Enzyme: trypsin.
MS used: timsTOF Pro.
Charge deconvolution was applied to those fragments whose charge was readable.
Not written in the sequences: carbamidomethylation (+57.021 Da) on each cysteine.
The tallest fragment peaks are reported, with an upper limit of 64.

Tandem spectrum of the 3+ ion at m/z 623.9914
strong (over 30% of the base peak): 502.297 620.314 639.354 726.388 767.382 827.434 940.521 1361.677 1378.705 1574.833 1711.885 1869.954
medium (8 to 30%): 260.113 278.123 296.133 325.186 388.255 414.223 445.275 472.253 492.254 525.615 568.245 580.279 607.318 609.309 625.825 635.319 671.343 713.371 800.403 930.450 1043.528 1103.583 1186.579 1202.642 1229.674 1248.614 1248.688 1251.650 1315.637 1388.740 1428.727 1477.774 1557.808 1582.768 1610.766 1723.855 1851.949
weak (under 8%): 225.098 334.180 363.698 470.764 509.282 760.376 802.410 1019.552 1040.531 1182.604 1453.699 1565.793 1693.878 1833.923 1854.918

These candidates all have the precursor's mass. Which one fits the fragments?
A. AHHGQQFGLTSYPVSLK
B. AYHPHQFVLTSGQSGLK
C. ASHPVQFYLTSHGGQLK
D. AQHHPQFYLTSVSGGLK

(C)
b and y ion matches: 2 for A, 2 for B, 24 for C and 2 for D.

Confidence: 0.99
Explained peaks: 1869.95 -> parent | 1574.83 -> y(14) | 827.43 -> y(8) | 639.35 -> y(6) | 726.39 -> y(7) | 767.38 -> b(7) | 1361.68 -> y(12)-NH3 | 620.31 -> b(6) | 1711.89 -> y(15) | 940.52 -> y(9) | 502.30 -> y(5) | 1378.71 -> y(12) | 1610.77 -> b(15) | 635.32 -> int PVQFY | 492.25 -> b(5) | 278.12 -> b(3)-H2O | 296.13 -> b(3) | 1103.58 -> y(10) | 930.45 -> b(8) | 325.19 -> int PVQ | 445.28 -> y(4) | 1557.81 -> y(14)-NH3 | 625.83 -> y(11)++ | 414.22 -> y(8)++ | 1477.77 -> y(13) | 1723.86 -> b(16) | 472.25 -> int PVQF | 525.62 -> y(14)+++ | 1582.77 -> a(15) | 1043.53 -> b(9) | 388.26 -> y(3) | 363.70 -> y(7)++ | 470.76 -> y(9)++ | 225.10 -> int SH | 1693.88 -> y(15)-H2O